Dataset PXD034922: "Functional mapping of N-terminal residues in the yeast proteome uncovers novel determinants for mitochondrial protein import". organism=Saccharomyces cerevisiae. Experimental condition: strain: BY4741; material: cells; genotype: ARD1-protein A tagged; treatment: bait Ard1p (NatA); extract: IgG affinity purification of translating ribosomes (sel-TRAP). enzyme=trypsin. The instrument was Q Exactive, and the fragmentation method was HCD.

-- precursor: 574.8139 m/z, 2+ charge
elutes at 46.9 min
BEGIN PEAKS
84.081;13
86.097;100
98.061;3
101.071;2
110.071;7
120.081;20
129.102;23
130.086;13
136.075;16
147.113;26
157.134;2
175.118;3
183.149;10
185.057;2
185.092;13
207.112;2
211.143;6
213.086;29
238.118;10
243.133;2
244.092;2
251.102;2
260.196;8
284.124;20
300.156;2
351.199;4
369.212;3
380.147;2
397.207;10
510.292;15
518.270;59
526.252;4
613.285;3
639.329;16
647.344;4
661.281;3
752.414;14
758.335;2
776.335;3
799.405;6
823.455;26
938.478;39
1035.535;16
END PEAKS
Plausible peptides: {"IPDAIESYIK": "99%"}
Mods: none; Monoisotopic mass: 1147.6125 Da; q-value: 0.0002; Protein's organism: Saccharomyces cerevisiae; Residues the ladder does not order: S7-Y8
Assignments: 86.097 immonium L/I, 518.270 y9++, 938.478 y8, 213.086 int(PD), 823.455 y7, 147.113 y1, 129.102 y1-H2O, 284.124 int(PDA), 1035.535 y9, 136.075 immonium Y, 639.329 b6, 510.292 b5, 752.414 y6, 84.081 immonium K-NH3, 185.092 int(PD-CO), 130.086 y1-NH3, 183.149 a2, 397.207 b4, 260.196 y2, 211.143 b2, 526.252 int(PDAIE), 369.212 a4, 613.285 int(PDAIES), 300.156 int(DAI), 380.147 int(ESY), 243.133 int(IE), 251.102 int(SY)